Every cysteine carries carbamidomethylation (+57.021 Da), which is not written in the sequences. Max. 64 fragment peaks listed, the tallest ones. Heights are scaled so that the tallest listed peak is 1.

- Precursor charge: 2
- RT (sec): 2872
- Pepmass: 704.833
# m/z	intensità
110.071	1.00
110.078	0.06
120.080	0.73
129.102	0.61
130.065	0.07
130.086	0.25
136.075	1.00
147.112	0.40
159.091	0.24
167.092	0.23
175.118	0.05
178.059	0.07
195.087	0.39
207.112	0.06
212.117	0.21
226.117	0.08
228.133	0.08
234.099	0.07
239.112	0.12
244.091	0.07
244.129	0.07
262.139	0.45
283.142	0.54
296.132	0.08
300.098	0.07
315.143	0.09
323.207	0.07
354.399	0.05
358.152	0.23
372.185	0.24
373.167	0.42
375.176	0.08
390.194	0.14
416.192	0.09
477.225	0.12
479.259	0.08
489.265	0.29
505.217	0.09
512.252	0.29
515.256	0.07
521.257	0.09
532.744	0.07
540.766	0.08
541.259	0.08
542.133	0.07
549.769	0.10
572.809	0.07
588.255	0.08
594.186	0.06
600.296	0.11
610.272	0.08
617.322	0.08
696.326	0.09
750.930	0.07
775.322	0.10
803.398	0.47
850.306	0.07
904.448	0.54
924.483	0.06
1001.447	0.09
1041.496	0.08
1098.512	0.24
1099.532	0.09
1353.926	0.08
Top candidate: FYGHTWQVQDK
Confidence: 99%
Molecular formula: C66H89N17O18 | Monoisotopic mass: 1407.6571 Da | Share of listed intensity explained: 81% | Organism: Homo sapiens | Precursor neutral mass: 1407.651 Da | Order taken from the database: F1-Y2
Identified fragments:
110.071 imm. H
120.080 imm. F
129.102 y1-H2O
130.086 y1-NH3
136.075 imm. Y
147.112 y1
159.091 imm. W
167.092 GH-CO internal
195.087 GH internal
228.133 QV internal
239.112 HT internal
244.091 QD internal
244.129 y2-H2O
262.139 y2
283.142 a2
296.132 GHT internal
315.143 WQ internal
358.152 YGH internal
372.185 y3-H2O
373.167 y3-NH3
390.194 y3
416.192 TWQ internal
477.225 a4
489.265 y4
505.217 b4
512.252 y8-H2O^2
515.256 TWQV internal
521.257 y8^2
540.766 y9-H2O^2
541.259 y9-NH3^2
549.769 y9^2
588.255 b5-H2O
600.296 y5-NH3
617.322 y5
696.326 parent-NH3^2
803.398 y6
904.448 y7

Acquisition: The biological source of the sample is Homo sapiens. MS2 fragmentation method: HCD.